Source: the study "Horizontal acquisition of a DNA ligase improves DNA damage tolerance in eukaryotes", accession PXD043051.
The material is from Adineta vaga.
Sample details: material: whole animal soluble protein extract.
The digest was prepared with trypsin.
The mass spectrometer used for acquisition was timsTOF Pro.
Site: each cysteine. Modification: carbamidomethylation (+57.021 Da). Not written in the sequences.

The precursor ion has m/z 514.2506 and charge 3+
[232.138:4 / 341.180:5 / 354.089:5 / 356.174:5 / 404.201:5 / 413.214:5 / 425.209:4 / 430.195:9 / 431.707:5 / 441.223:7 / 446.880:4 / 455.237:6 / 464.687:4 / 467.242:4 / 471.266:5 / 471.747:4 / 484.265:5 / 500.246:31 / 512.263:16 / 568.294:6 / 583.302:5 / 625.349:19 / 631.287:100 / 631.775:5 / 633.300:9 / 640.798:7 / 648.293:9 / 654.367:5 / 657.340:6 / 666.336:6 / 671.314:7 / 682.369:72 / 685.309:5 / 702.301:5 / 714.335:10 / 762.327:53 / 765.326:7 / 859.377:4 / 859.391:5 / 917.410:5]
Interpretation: GVHFALGPMMN(-17.03)IDR (moderate, 70%); alternatively none of these (very low, 30%)
Assigned peaks: 631.287 -> y5; 682.369 -> b7; 762.327 -> y6; 500.246 -> y4; 625.349 -> b6; 512.263 -> b5; 430.195 -> y7++; 441.223 -> b4; 455.237 -> int VHFA; 484.265 -> a5; 356.174 -> int HFA; 859.377 -> y7